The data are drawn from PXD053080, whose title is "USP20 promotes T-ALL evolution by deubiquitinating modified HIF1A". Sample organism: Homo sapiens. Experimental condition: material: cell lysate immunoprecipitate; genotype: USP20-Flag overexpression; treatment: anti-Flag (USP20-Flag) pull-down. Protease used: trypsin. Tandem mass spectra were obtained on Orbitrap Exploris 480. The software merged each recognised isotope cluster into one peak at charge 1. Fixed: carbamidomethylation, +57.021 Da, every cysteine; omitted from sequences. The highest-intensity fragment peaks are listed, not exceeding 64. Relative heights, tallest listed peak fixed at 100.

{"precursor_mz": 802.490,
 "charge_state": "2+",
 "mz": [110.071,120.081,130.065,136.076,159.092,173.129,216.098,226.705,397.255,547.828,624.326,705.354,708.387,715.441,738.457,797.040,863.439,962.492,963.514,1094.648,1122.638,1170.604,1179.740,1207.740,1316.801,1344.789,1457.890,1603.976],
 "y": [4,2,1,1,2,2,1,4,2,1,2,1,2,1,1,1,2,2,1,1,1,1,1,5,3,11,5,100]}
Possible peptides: {"VLRLPEILCIHLK": "high"}
Cleavages seen: 5 of 12; Source protein: Ubiquitin carboxyl-terminal hydrolase 20 (USP20, Q9Y2K6); Residues: 575-587; Organism: Homo sapiens; Precursor neutral mass: 1602.965 Da; Order not fixed by the main ion series: V1-L4, P5-C9
Ion assignments: 1603.976 precursor+, 1344.789 b(11)+, 1457.890 b(12)+, 1207.740 b(10)+, 110.071 imm H, 1316.801 a(11)+, 397.255 y(3)+, 1122.638 y(9)+, 1179.740 a(10)+, 1094.648 b(9)+, 547.828 b(9)++